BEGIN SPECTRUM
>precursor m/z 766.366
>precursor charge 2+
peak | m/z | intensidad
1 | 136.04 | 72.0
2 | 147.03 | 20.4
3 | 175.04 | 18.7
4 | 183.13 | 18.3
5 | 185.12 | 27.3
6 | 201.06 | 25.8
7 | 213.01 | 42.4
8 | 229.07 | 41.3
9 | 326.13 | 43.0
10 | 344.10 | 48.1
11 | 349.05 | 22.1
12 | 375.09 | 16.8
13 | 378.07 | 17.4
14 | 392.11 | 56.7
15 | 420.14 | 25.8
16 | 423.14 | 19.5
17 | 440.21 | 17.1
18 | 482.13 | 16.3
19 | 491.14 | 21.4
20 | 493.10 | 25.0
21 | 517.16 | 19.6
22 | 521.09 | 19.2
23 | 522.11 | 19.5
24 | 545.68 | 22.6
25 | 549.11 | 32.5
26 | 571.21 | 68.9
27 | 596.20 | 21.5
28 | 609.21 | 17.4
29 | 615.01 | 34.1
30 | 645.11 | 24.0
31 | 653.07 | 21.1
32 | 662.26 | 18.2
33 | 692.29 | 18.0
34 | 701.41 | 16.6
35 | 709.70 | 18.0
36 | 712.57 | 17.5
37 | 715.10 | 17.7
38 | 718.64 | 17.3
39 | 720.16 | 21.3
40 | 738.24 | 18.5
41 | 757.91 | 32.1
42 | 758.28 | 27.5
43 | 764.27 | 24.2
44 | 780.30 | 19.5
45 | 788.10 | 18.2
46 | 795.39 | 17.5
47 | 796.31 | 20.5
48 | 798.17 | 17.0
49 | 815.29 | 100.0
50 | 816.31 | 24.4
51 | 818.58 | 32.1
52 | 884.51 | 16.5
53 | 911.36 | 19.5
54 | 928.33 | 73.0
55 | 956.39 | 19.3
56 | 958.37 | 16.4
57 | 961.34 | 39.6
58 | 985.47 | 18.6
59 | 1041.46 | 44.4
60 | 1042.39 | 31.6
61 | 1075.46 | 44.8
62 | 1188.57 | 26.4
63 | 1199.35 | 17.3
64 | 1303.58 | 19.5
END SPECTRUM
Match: MPDLNANNIEAAMK (firm, 99%)
Calculated mass: 1530.7170 Da | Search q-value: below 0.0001 | From protein: Large ribosomal subunit protein uL11 (rplK, Q119S6) | Observed mass: 1530.717 Da | Residues whose order the peaks leave open: M1-P2, A6-N8, A12-M13
Ions assigned: y1 (147.03) | a2 (201.06) | b2 (229.07) | b3-18 (326.13) | b3 (344.10) | y3 (349.05) | y4 (420.14) | y5 (549.11) | b5 (571.21) | y6 (662.26) | b7-18 (738.24) | y9 (961.34) | y10 (1075.46) | y11 (1188.57) | y12 (1303.58)

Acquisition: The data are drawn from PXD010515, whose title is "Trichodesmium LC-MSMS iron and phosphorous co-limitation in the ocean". Taxonomy: Trichodesmium erythraeum IMS101. Conditions of this sample: strain: IMS101. Proteolytic enzyme: trypsin. The instrument was Orbitrap Fusion. The fragment scans are low resolution (about ±0.5 m/z).